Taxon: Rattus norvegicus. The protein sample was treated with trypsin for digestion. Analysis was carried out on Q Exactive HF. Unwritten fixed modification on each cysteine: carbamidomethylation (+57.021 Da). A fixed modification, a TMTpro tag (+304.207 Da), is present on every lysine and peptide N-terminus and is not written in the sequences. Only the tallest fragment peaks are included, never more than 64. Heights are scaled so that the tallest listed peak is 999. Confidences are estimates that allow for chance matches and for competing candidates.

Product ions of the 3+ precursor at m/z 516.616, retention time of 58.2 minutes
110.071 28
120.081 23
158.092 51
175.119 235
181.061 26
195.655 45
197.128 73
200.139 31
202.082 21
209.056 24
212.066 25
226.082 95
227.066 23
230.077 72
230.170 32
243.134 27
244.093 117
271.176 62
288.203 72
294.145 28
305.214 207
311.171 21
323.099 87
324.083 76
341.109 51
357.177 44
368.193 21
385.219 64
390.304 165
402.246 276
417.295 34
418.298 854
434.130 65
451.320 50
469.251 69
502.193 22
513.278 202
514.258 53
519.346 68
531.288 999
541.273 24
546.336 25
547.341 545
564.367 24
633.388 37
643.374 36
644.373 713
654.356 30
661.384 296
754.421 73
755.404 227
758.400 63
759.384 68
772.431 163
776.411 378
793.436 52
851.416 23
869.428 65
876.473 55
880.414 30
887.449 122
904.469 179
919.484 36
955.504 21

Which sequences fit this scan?
1. LENDQIENLR [99%]

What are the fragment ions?
175.119 (y1), 288.203 (y2), 402.246 (y3), 531.288 (y4), 644.373 (y5), 772.431 (y6), 418.298 (b1), 547.341 (b2), 661.384 (b3), 776.411 (b4), 904.469 (b5), 158.092 (y1-NH3), 271.176 (y2-NH3), 385.219 (y3-NH3), 513.278 (y4-H2O), 514.258 (y4-NH3), 754.421 (y6-H2O), 755.404 (y6-NH3), 643.374 (b3-H2O), 758.400 (b4-H2O), 759.384 (b4-NH3), 390.304 (a1), 519.346 (a2), 633.388 (a3), 876.473 (a5), 202.082 (int. ND-CO), 226.082 (int. EN-H2O), 230.077 (int. ND), 243.134 (int. IE), 244.093 (int. EN), 357.177 (int. DQI), 305.214 (intact tag)

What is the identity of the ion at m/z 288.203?
m/z 288.203 is y2: the last 2 residues (LR), charge 1+.